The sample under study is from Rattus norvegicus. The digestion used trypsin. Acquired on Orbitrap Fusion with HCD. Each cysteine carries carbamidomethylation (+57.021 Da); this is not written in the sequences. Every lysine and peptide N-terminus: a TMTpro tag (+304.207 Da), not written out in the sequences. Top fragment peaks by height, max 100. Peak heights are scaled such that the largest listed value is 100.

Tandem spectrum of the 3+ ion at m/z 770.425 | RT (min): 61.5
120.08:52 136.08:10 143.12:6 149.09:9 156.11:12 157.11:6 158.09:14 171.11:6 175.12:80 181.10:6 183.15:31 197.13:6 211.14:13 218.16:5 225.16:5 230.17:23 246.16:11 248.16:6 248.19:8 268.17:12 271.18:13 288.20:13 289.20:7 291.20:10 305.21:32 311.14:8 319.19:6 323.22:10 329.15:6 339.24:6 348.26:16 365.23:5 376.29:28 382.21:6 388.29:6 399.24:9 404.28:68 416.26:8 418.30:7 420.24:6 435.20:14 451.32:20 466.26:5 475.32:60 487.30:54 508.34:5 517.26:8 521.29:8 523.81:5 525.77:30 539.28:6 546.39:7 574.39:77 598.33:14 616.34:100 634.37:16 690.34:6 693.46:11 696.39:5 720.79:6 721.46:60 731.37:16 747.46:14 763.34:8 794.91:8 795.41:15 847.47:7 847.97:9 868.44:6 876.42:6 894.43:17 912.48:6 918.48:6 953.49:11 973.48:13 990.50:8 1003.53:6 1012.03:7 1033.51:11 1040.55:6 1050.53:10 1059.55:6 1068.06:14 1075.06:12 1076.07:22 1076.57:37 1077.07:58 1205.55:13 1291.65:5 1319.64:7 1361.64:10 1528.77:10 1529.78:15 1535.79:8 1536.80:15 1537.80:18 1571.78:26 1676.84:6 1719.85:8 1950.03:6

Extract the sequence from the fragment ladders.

Precursor neutral mass is 2308.253 Da (m/z 770.425, charge state 3+).

y series (read from the C-terminus; start 19.018, water plus a proton):
y1 175.12: +156.10 = R
y2 288.20: +113.08 = L/I
y3 416.26: +128.06 = Q
y4 487.30: +71.04 = A
y5 616.34: +129.04 = E
y6 731.37: +115.03 = D
y7 894.43: +163.06 = Y
y8 1050.53: +156.10 = R
From the last y ion to the whole peptide (MH+): 1258.73 = residues left unassigned

b ladder, read from the N-terminal end, beginning with a proton (1.007):
b1 404.28: +403.27 = V with the terminal +304.21
b2 475.32: +71.04 = A
b3 574.39: +99.07 = V
b4 721.46: +147.07 = F

Between the cleavages of b 721.46 and y 1050.53, by the precursor mass: 538.28 = residues left unassigned

What the steps support is VAVF{538.28}RYDEAQLR; they leave the rest open. L is written for L/I.

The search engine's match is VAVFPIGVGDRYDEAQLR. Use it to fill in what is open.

538.28 = PIGVGD (calculated 538.275)
Whole peptide: calculated 2308.250 Da, measured 2308.253.

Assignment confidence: very high
Ions assigned: y1 = 175.12, y2 = 288.20, y3 = 416.26, y4 = 487.30, y5 = 616.34, y6 = 731.37, y7 = 894.43, y8 = 1050.53, y8^2 = 525.77, y14^2 = 794.91, y15^2 = 868.44, y17^2 = 953.49, b1 = 404.28, b2 = 475.32, b3 = 574.39, b4 = 721.46, b13^2 = 847.47, y1-18 = 157.11, y1-17 = 158.09, y2-17 = 271.18, y3-17 = 399.24, y5-18 = 598.33, y7-18 = 876.42, y8-17 = 1033.51, y8-17^2 = 517.26, y10-17 = 1205.55, y12-17 = 1361.64, y14-17 = 1571.78, b17-17^2 = 1059.55, a1 = 376.29, a3 = 546.39, a4 = 693.46, int. AV-28 = 143.12, int. AV = 171.11, int. PI-28 = 183.15, int. PI = 211.14, int. PIG = 268.17, int. EAQ-18 = 311.14, int. EAQ = 329.15, int. DRY = 435.20, int. PIGVGD = 539.28, Imm-F = 120.08, Imm-Y = 136.08, cleaved tag = 305.21, b13^2 13C = 847.97